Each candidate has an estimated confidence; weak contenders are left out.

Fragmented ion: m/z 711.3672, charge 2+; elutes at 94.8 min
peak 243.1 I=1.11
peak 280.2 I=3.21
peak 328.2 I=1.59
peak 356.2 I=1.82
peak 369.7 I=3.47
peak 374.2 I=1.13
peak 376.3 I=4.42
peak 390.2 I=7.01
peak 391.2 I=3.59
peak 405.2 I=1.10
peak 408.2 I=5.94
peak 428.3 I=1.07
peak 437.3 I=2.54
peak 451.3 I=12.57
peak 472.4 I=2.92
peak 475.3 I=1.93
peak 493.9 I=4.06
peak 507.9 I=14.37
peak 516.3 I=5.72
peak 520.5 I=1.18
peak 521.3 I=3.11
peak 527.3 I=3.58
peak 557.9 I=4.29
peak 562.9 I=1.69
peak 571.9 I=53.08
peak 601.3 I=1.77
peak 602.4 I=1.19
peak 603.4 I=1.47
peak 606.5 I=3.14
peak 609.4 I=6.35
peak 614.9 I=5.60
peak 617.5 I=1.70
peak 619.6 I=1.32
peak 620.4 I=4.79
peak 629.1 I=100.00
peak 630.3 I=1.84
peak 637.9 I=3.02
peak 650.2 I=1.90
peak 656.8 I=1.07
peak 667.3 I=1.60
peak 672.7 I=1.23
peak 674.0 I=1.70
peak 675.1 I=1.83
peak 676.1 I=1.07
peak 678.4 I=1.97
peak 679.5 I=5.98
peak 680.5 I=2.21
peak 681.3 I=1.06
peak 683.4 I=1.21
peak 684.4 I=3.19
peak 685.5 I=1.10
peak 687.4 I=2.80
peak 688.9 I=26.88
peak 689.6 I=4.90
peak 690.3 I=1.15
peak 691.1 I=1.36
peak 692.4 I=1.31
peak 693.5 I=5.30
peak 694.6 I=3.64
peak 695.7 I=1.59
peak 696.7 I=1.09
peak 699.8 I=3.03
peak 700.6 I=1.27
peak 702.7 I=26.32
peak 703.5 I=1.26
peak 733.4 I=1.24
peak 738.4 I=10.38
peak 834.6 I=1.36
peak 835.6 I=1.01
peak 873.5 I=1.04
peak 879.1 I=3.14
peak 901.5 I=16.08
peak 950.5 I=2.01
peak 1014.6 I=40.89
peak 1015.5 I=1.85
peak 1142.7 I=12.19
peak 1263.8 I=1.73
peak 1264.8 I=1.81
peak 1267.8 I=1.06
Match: (+229.16)-LEHEYIQNF (prob. 99%)
Elemental formula: C63[13C]4H97N14[15N]O19 | Calculated monoisotopic mass: 1420.7190 Da | Mass error: +0.6 ppm | Share of listed intensity explained: 67% | Protein: Microtubule-associated protein RP/EB family member 1 (MAPRE1, Q15691) | Position in protein: 67-75 | Taxon: Homo sapiens
Ion assignments: y2 = 280.2, y3 = 408.2, y4 = 521.3, y5 = 684.4, y7 = 950.5, b2 = 472.4, b3 = 609.4, b4 = 738.4, b4++ = 369.7, b5 = 901.5, b5++ = 451.3, b6 = 1014.6, b6++ = 507.9, b7 = 1142.7, b7++ = 571.9, b8++ = 629.1, y3-H2O = 390.2, precursor-H2O++ = 702.7, y5 13C = 685.5, b6 13C = 1015.5

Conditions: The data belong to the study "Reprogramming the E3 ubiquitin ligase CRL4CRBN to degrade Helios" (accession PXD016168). The sample analysed here came from Homo sapiens. Experimental condition: run type: fraction series; strain: Jurkat; material: cells; health: T-cell acute lymphoblastic leukemia cell line; time: 4 hours; tmt channels: vehicle (DMSO) x3, ALV1 1 µM, ALV2 1 µM; fraction: 17. Cleavage enzyme: trypsin. The mass spectrometer used was Orbitrap Fusion Lumos, with CID as the fragmentation method. Expect fragment mass errors of up to 0.5 m/z.